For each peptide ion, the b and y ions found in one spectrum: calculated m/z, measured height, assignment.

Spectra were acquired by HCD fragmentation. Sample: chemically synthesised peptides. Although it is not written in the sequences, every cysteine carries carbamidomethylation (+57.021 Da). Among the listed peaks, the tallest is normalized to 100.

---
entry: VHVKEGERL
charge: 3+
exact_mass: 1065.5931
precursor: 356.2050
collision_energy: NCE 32
mzs: [132.102,237.135,237.637,288.203,336.203,366.206,415.740,417.246,474.267,484.270,603.310,731.405,830.473]
intensities: [3,100,1,20,12,19,8,8,84,21,78,80,29]
annotation: ["y1","b2","y4++","y2","b3","y6++","y7++","y3","y4","y8++","y5","y6","y7"]

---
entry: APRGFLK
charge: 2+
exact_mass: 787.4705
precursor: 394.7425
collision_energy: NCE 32
mzs: [147.113,169.097,260.197,265.148,310.698,325.198,359.224,382.220,464.287,529.288,620.388,642.372,717.441]
intensities: [81,3,10,3,1,7,23,7,3,100,5,89,13]
annotation: ["y1","b2","y2","b5++","y5++","b3","y6++","b4","y4","b5","y5","b6","y6"]

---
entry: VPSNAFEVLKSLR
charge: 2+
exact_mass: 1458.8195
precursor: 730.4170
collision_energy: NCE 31
mzs: [175.119,197.128,284.160,288.203,375.235,398.203,422.766,469.241,496.300,503.330,531.819,586.819,588.840,616.309,616.414,632.356,680.883,715.482,745.352,844.525,957.504,991.594,1062.631,1085.599,1176.674,1263.706,1360.758]
intensities: [5,7,3,2,10,4,1,7,2,8,1,1,9,2,11,13,100,11,5,16,1,27,11,1,7,23,4]
annotation: ["y1","b2","b3","y2","y3","b4","y7++","b5","y8++","y4","y9++","b11++","y10++","b6","y5","y11++","y12++","y6","b7","y7","b9","y8","y9","b10","y10","y11","y12"]

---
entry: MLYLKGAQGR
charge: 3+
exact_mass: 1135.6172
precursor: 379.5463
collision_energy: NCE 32
mzs: [175.119,232.140,245.132,308.680,360.199,365.222,389.220,408.195,431.236,446.754,481.760,488.258,616.353,729.437,777.433,892.500]
intensities: [23,5,7,29,7,10,1,1,9,9,1,100,44,19,1,2]
annotation: ["y1","y2","b2","y6++","y3","y7++","b7++","b3","y4","y8++","b9++","y5","y6","y7","b7","y8"]

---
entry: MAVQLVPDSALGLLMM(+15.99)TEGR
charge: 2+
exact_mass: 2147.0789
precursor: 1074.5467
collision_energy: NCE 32
mzs: [175.119,203.085,232.140,302.153,361.183,430.212,462.231,543.296,642.364,740.307,753.868,803.402,853.391,966.475,1023.496,1136.580,1207.617,1294.649,1409.676,1506.729,1605.797,1718.882]
intensities: [11,14,6,19,2,24,5,47,7,3,2,2,4,10,10,7,4,14,2,100,10,6]
annotation: ["y1","b2","y2","b3","y3","b4","y4","b5","b6","y6","y14++","y15++","y7","y8","y9","y10","y11","y12","y13","y14","y15","y16"]

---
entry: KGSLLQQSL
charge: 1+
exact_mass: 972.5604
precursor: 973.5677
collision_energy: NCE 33
mzs: [132.102,186.124,219.134,273.156,347.193,386.240,475.251,499.324,588.335,627.382,701.419,755.441,842.473,845.473]
intensities: [8,13,24,25,23,66,12,100,7,89,3,60,36,5]
annotation: ["y1","b2","y2","b3","y3","b4","y4","b5","y5","b6","y6","b7","b8","y8"]